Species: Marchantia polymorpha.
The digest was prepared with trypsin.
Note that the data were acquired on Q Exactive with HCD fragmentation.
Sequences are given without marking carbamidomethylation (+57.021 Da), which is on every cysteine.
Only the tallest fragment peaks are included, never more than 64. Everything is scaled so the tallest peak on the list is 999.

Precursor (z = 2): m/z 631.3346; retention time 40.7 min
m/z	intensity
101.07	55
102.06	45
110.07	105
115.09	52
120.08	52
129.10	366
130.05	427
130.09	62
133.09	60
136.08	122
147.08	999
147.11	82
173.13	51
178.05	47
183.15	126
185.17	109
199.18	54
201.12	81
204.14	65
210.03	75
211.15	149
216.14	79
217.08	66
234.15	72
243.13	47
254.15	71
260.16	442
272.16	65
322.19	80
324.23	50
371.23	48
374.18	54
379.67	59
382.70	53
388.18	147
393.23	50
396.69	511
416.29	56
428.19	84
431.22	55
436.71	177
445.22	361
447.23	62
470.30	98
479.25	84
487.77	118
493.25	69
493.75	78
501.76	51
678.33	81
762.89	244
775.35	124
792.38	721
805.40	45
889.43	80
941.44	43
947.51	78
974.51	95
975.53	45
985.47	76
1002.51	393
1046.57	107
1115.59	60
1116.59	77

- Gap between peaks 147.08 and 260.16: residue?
  The match is leucine or isoleucine (L/I): gap 113.08, residue mass 113.08.

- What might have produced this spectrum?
  IAHAGNNNPLIQ
How sure: 99%
Close rivals: none found

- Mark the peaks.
  y1	147.08
b8	792.38
b8^2	396.69
y2	260.16
y1-NH3	130.05
b10	1002.51
b9^2	445.22
b9-NH3^2	436.71
int(PL)	211.15
b8-NH3^2	388.18
int(PL-CO)	183.15
b8-NH3	775.35
imm H	110.07
y4	470.30
b7	678.33
b9	889.43
b3	322.19
b11 13C	1116.59
b10-NH3^2	493.25
b11	1115.59
imm Q	101.07
b10^2	501.76
int(PLI)	324.23
b4	393.23
y2-NH3	243.13

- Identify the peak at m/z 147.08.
  m/z 147.08 is due to y1, that is, the last residue (Q), charge 1+.